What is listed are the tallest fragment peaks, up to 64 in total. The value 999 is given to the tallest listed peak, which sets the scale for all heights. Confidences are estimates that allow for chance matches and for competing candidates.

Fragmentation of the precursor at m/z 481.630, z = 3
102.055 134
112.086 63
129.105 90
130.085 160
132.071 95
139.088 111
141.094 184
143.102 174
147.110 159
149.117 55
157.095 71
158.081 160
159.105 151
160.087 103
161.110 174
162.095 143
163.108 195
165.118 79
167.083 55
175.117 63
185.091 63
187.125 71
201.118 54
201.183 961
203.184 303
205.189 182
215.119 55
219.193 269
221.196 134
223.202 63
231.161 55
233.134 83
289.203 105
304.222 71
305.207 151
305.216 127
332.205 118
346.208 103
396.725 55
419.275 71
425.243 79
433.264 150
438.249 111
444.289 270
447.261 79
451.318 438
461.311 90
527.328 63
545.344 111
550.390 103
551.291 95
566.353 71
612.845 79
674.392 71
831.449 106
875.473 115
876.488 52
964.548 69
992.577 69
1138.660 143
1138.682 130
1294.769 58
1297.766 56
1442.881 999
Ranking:
1. [iTRAQ8plex]-RTETTVK[iTRAQ8plex] (confident, 99%)
Formula: C48[13C]14H111N17[15N]2O19 | Share of listed intensity explained: 30% | Bond coverage: 5 of 6 | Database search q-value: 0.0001 | Observed mass: 1441.868 Da | Order taken from the database: T2-E3
Fragment ions:
102.055 134 immonium E
112.086 63 immonium R-NH3
129.105 90 unknown
130.085 160 unknown
132.071 95 unknown
139.088 111 unknown
141.094 184 unknown
143.102 174 unknown
147.110 159 unknown
149.117 55 unknown
157.095 71 unknown
158.081 160 unknown
159.105 151 unknown
160.087 103 unknown
161.110 174 unknown
162.095 143 unknown
163.108 195 unknown
165.118 79 unknown
167.083 55 unknown
175.117 63 unknown
185.091 63 unknown
187.125 71 unknown
201.118 54 unknown
201.183 961 unknown
203.184 303 unknown
205.189 182 unknown
215.119 55 unknown
219.193 269 unknown
221.196 134 unknown
223.202 63 unknown
231.161 55 b(1) 2+
233.134 83 unknown
289.203 105 unknown
304.222 71 unknown
305.207 151 unknown
305.216 127 cleaved tag
332.205 118 unknown
346.208 103 b(3) 2+
396.725 55 b(4) 2+
419.275 71 unknown
425.243 79 unknown
433.264 150 unknown
438.249 111 b(5)-H2O 2+
444.289 270 unknown
447.261 79 b(5) 2+
451.318 438 y(1)
461.311 90 b(1)
527.328 63 unknown
545.344 111 b(2)-NH3
550.390 103 y(2)
551.291 95 unknown
566.353 71 unknown
612.845 79 unknown
674.392 71 unknown
831.449 106 unknown
875.473 115 b(5)-H2O
876.488 52 b(5)-NH3
964.548 69 y(6)-H2O
992.577 69 b(6)
1138.660 143 unknown
1138.682 130 unknown
1294.769 58 unknown
1297.766 56 unknown
1442.881 999 prec

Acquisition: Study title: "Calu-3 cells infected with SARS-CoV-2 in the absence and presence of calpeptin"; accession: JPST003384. Species of origin: Homo sapiens. Enzyme: trypsin. Data were collected on TripleTOF 5600.